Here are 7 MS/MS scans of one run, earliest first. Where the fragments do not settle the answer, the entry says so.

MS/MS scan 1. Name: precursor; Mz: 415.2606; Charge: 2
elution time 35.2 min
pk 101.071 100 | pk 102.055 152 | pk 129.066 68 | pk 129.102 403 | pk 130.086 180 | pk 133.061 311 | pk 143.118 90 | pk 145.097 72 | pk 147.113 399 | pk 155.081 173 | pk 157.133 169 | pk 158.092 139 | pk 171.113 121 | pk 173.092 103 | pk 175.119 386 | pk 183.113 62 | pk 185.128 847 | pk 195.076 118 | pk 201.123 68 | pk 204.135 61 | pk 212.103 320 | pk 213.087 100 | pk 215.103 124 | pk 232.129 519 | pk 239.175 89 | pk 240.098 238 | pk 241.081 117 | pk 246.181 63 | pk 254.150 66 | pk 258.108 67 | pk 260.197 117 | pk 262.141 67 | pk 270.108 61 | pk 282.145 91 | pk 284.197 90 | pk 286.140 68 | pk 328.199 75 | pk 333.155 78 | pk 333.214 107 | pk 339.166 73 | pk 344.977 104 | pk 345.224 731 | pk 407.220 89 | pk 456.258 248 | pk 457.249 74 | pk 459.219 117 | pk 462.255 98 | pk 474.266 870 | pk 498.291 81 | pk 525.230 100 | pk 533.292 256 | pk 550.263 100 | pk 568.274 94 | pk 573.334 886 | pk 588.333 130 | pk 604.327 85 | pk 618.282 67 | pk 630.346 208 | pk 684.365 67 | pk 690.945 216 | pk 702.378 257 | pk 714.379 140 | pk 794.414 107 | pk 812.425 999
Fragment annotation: no ion series assigned
Candidates, best first: no confident match

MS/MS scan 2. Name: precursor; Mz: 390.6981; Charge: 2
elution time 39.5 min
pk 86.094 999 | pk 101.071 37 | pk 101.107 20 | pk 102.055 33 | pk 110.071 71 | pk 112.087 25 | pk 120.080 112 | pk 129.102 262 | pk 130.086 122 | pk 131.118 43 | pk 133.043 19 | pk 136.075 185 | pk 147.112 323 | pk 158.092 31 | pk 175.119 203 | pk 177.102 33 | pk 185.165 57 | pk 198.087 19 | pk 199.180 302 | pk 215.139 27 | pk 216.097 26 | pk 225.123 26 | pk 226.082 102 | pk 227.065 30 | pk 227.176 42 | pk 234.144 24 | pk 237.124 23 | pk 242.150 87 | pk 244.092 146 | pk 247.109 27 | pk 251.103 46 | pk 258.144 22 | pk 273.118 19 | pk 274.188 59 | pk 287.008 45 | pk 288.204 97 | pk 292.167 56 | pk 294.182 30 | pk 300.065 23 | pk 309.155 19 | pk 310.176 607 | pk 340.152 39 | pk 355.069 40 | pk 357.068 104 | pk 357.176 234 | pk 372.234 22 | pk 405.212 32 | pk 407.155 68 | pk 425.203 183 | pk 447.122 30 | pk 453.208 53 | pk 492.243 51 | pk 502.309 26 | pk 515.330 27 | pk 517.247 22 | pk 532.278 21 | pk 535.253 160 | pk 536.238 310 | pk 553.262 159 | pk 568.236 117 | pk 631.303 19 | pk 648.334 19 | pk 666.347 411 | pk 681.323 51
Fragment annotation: no ion series assigned
Candidates, best first: none found

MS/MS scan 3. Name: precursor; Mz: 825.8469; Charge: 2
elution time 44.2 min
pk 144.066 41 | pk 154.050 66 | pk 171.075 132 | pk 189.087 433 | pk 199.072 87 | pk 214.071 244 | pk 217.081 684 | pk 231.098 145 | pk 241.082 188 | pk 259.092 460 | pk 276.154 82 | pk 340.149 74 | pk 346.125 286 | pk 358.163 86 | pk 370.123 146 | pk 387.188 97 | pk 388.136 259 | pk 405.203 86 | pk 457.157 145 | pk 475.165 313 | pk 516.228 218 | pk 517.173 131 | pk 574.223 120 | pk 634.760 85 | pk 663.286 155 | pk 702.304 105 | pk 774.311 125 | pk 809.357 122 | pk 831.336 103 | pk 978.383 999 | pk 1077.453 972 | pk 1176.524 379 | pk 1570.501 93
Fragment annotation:
| m/z | ion |
|---|---|
| 1176.524 | y10+ |
| 259.092 | b2+ +EE |
| 346.125 | b3+ +S |
| 475.165 | b4+ +E |
| 241.082 | b2-H2O+ |
| 457.157 | b4-H2O+ |
| 231.098 | a2+ |
Candidates, best first: {"EESEDEDDVPLM(+15.99)AR": "35%"}

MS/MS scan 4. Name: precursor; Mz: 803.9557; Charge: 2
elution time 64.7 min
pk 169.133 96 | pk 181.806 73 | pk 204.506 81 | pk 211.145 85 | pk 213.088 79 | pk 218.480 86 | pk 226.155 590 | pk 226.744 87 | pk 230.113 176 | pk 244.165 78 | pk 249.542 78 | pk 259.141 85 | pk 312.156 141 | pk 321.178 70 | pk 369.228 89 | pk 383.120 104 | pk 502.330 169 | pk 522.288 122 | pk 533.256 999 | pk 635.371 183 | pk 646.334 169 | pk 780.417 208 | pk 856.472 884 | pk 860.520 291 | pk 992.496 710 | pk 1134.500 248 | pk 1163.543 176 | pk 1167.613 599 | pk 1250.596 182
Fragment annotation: no ion series assigned
Candidates, best first: unassigned

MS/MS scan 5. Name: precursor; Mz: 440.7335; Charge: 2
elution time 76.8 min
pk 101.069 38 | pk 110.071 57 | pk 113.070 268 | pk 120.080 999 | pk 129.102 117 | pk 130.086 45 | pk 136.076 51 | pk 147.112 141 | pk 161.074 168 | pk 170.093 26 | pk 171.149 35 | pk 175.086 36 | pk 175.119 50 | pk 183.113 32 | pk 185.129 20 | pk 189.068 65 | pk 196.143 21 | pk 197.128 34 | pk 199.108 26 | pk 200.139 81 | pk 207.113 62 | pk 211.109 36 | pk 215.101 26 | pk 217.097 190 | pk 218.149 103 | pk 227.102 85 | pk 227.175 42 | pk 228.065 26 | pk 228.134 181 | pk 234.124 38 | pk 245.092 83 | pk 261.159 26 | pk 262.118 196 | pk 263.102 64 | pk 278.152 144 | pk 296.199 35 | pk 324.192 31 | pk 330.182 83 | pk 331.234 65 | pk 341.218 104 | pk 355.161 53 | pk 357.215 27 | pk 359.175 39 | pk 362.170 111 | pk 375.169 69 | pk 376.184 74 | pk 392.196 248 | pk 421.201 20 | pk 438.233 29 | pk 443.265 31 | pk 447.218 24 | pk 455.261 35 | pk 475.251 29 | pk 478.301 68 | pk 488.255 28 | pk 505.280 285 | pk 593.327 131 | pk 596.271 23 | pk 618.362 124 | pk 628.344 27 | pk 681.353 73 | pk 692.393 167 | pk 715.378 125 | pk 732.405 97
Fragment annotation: no ion series assigned
Candidates, best first: none found

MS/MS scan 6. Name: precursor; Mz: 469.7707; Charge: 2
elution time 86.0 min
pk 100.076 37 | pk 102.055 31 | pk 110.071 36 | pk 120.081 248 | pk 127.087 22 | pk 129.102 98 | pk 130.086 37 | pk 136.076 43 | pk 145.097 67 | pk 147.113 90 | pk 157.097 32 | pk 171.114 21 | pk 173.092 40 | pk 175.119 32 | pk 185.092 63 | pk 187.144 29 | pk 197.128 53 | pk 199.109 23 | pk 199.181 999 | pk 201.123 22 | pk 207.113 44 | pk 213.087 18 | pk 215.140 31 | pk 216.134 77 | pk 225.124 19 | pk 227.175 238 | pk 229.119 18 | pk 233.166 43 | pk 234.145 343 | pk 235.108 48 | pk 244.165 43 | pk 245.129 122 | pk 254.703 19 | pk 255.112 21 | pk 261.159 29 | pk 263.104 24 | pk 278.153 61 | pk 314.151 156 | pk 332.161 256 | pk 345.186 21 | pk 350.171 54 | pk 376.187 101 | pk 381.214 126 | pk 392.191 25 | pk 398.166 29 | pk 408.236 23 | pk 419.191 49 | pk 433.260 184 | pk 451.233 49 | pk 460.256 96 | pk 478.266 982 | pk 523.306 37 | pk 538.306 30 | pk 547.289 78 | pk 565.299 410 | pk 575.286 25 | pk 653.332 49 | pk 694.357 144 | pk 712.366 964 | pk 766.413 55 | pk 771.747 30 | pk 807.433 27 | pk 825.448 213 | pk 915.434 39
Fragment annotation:
| m/z | ion |
|---|---|
| 147.113 | y1+ +K |
| 234.145 | y2+ +S |
| 381.214 | y3+ +F |
| 478.266 | y4+ +P |
| 565.299 | y5+ +S |
| 712.366 | y6+ +F |
| 825.448 | y7+ +L |
| 227.175 | b2+ +LL |
| 129.102 | y1-H2O+ |
| 130.086 | y1-NH3+ |
| 216.134 | y2-H2O+ |
| 460.256 | y4-H2O+ |
| 547.289 | y5-H2O+ |
| 694.357 | y6-H2O+ |
| 807.433 | y7-H2O+ |
| 199.181 | a2+ |
| 157.097 | internal SP-CO |
| 185.092 | internal SP |
| 207.113 | internal FS-CO |
| 233.166 | internal LF-CO |
| 235.108 | internal FS |
| 245.129 | internal PF |
| 261.159 | internal LF |
| 314.151 | internal FSP-H2O |
| 332.161 | internal FSP |
| 419.191 | internal SPFS |
| 120.081 | imm. F |
Candidates, best first: {"LLFSPFSK": "99%"}
Calculated monoisotopic mass: 937.5273 Da

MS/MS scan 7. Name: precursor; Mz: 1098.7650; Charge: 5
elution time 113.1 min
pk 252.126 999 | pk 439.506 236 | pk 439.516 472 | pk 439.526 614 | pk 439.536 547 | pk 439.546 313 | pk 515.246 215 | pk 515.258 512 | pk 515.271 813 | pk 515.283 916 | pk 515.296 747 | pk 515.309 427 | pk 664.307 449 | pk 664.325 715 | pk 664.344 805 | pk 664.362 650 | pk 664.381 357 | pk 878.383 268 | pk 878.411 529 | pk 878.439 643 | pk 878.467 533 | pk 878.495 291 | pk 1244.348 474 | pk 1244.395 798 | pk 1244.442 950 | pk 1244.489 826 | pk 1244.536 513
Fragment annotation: no ion series assigned
Candidates, best first: unknown

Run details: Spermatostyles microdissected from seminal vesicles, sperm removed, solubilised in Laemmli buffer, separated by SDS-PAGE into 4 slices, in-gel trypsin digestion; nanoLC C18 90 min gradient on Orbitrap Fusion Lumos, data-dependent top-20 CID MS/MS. Protease used: trypsin. Data were collected on Orbitrap Fusion Lumos.